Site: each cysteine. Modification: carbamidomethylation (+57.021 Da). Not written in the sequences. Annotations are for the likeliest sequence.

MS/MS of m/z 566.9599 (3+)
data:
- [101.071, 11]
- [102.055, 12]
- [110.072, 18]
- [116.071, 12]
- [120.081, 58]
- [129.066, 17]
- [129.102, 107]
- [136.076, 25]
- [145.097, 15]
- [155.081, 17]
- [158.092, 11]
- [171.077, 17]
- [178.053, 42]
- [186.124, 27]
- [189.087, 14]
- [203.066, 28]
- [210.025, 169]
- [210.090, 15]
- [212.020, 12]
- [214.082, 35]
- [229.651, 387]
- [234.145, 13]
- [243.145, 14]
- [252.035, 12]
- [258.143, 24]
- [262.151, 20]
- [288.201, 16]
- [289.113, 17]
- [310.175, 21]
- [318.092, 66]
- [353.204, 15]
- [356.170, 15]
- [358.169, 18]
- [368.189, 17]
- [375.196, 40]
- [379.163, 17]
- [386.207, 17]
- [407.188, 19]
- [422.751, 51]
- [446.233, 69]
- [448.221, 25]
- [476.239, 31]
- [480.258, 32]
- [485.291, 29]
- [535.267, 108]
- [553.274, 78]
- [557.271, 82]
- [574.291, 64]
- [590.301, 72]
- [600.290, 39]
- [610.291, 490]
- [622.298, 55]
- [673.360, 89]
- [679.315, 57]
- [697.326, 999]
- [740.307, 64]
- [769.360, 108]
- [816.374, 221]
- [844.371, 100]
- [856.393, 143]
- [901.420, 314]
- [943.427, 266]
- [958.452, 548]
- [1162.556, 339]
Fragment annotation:
mz,ion
375.196,y4
446.233,y5 +A
574.291,y6 +Q
673.360,y7 +V
203.066,b2 +SD
318.092,b3 +D
816.374,b7
243.145,y2-18
358.169,y4-17
557.271,y6-17
101.071,imm. Q
102.055,imm. E
Best hit: SDDLEKQPLVQAGGKN (confidence 90%)
Calculated mass: 1697.8584 Da; Precursor error: -0.3 ppm; Matched intensity: 12%; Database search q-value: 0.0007; Protein match: Sugar phosphate transporter domain-containing protein (CHLRE_09g415900v5, A0A2K3DG09); Residues: 317-332; Species: Chlamydomonas reinhardtii; Order not shown by the fragments: S1-D2, L4-Q7, P8-L9, G13-N16

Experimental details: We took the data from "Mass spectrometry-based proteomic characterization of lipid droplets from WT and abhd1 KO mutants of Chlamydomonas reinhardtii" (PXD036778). The biological source of the sample is Chlamydomonas reinhardtii. Recorded for this sample: material: isolated lipid droplets; treatment: nitrogen starvation; genotype: wild type. Proteolysis was carried out with trypsin. Instrument used: Q Exactive HF.